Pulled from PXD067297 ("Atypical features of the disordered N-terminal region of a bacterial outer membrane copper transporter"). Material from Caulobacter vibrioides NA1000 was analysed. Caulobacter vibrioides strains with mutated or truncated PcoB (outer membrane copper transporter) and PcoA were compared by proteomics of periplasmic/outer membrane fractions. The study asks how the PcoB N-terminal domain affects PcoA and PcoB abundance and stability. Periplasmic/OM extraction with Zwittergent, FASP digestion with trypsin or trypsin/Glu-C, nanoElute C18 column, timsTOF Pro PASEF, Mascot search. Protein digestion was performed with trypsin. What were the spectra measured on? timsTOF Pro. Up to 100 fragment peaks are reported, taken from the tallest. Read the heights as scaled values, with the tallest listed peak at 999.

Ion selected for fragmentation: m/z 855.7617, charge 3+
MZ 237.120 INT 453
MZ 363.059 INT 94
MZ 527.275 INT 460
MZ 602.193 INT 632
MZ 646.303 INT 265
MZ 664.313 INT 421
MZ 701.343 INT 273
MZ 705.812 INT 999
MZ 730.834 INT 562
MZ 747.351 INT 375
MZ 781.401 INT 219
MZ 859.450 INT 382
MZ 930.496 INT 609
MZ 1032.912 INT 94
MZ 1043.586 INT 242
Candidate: VFGPGGMTQDAANYLLAEINVQEK (0.60)
Precursor neutral mass: 2564.263 Da
Fragment assignments: {"b7": 646.303, "b8": 747.351, "y7": 859.450, "y8": 930.496, "y9": 1043.586}